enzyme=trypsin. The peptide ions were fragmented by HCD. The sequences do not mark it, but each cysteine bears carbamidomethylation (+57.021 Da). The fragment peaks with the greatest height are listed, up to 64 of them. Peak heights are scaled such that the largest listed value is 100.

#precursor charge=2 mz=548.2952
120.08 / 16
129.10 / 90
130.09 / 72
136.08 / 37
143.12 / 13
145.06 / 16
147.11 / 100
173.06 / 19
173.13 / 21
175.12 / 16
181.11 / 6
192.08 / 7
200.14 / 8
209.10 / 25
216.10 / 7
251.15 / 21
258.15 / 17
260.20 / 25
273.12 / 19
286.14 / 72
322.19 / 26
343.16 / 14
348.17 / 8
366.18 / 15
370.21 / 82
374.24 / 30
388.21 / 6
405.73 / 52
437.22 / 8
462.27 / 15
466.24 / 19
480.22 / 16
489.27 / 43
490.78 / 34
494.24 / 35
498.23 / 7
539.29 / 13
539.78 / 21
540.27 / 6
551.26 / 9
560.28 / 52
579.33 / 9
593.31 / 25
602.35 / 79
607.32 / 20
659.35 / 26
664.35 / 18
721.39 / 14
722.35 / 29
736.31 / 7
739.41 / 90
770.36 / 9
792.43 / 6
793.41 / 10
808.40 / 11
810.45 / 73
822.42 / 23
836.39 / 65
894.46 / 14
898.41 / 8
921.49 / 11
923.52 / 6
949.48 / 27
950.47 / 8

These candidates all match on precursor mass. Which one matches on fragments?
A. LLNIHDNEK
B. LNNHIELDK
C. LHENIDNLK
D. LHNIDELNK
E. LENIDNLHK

Answer: C
How many b and y ions does each candidate match? 2 for A, 2 for B, 11 for C, 6 for D and 4 for E.

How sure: 98%
Explained peaks: 147.11 (y1), 129.10 (y1-H2O), 602.35 (y5), 130.09 (y1-NH3), 836.39 (b7), 489.27 (y4), 494.24 (b4), 374.24 (y3), 722.35 (b6), 949.48 (b8), 260.20 (y2), 251.15 (b2), 539.78 (parent-NH3++), 607.32 (b5), 466.24 (a4), 343.16 (internal-NID), 539.29 (parent-H2O++), 921.49 (a8), 808.40 (a7)